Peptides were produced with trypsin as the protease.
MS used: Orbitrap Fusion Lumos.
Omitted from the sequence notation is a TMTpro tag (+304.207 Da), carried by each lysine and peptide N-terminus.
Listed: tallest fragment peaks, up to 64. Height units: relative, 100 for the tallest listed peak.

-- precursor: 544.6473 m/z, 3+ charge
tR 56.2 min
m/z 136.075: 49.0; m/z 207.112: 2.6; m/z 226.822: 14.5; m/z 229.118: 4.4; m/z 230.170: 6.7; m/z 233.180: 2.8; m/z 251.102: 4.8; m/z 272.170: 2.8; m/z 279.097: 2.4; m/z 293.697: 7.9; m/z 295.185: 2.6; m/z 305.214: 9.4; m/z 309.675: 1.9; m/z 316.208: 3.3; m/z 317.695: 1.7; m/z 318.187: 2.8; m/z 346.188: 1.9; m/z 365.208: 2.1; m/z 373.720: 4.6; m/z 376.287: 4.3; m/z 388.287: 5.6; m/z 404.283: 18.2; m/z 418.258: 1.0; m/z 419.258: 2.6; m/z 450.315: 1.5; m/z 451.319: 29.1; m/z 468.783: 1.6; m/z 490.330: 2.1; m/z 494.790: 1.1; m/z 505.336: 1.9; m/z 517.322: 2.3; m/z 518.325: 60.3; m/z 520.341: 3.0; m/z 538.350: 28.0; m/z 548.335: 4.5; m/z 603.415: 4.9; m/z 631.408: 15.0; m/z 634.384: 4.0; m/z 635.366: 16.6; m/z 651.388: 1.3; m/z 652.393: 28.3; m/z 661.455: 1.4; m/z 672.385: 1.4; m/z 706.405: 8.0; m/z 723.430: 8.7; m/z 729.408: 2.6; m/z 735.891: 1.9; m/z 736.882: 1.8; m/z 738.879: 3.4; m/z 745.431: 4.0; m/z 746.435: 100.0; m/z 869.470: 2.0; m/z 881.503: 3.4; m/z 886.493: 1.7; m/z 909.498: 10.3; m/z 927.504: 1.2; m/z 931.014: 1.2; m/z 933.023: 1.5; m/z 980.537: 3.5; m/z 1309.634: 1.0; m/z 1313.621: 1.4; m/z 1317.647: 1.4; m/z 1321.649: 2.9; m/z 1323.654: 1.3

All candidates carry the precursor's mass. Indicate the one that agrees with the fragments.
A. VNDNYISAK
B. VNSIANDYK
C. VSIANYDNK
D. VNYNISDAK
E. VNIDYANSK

Option: E; peptide: VNIDYANSK. A count of matched b and y ions gives 3 for A, 5 for B, 2 for C, 4 for D and 11 for E.

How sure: very high, 99%
Peak annotations:
y1+	451.32
y2+	538.35
y3+	652.39
y4+	723.43
y5+	886.49
b1+	404.28
b2+	518.33
b3+	631.41
b4+	746.44
b5+	909.50
b6+	980.54
y2-H2O+	520.34
y3-H2O+	634.38
y3-NH3+	635.37
y3-H2O++	317.70
y3-NH3++	318.19
y4-NH3+	706.41
y5-NH3+	869.47
b4-NH3+	729.41
a1+	376.29
a2+	490.33
a3+	603.42
a5+	881.50
internal ID	229.12
internal DY-CO	251.10
internal DY	279.10
imm Y	136.08
whole tag	305.21